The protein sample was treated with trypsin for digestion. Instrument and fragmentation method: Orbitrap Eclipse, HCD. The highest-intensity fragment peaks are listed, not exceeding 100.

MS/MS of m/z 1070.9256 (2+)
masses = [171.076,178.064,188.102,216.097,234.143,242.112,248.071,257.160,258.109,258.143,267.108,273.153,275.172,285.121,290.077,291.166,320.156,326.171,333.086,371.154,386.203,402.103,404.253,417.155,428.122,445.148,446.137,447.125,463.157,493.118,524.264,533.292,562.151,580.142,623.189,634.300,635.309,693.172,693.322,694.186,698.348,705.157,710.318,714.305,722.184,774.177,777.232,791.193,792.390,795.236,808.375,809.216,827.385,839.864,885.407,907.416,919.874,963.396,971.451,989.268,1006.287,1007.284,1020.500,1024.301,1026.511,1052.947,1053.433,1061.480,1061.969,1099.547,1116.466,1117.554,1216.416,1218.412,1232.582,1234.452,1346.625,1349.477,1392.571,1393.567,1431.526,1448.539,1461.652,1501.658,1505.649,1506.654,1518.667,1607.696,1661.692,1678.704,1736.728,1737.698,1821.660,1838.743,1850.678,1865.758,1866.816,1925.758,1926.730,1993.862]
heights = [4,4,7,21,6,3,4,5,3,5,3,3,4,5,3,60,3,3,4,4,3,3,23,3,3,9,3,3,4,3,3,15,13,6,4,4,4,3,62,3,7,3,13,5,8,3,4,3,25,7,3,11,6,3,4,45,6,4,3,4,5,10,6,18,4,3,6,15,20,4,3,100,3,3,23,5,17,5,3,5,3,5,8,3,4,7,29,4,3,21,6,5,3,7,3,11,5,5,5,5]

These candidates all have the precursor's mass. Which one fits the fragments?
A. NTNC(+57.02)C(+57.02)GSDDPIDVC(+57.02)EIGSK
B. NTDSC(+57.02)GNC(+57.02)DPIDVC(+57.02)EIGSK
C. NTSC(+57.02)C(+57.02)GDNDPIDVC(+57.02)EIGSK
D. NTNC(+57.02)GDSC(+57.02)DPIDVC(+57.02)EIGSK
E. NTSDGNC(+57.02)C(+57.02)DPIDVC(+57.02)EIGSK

NTSC(+57.02)C(+57.02)GDNDPIDVC(+57.02)EIGSK (C). How many b and y ions match? 18 for A, 19 for B, 28 for C, 18 for D and 20 for E.

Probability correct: 0.99
Fragment matches:
| m/z | ion |
|---|---|
| 234.143 | y2 |
| 291.166 | y3 |
| 404.253 | y4 |
| 533.292 | y5 |
| 693.322 | y6 |
| 792.390 | y7 |
| 907.416 | y8 |
| 1020.500 | y9 |
| 1117.554 | y10 |
| 1232.582 | y11 |
| 1346.625 | y12 |
| 1461.652 | y13 |
| 1518.667 | y14 |
| 1678.704 | y15 |
| 839.864 | y15(2+) |
| 1838.743 | y16 |
| 919.874 | y16(2+) |
| 1925.758 | y17 |
| 963.396 | y17(2+) |
| 216.097 | b2 |
| 463.157 | b4 |
| 623.189 | b5 |
| 795.236 | b7 |
| 1024.301 | b9 |
| 1234.452 | b11 |
| 1349.477 | b12 |
| 1448.539 | b13 |
| 1850.678 | b16 |
| 273.153 | y3-18 |
| 1099.547 | y10-18 |
| 1501.658 | y14-17 |
| 1661.692 | y15-17 |
| 285.121 | b3-18 |
| 445.148 | b4-18 |
| 446.137 | b4-17 |
| 777.232 | b7-18 |
| 1006.287 | b9-18 |
| 1007.284 | b9-17 |
| 1216.416 | b11-18 |
| 1431.526 | b13-17 |
| 188.102 | a2 |
| 248.071 | int(SC(+57.02)) |
| 258.143 | int(IGS) |
| 326.171 | int(DPI) |
| 333.086 | int(C(+57.02)GD) |
| 447.125 | int(C(+57.02)GDN) |
| 493.118 | int(C(+57.02)C(+57.02)GD) |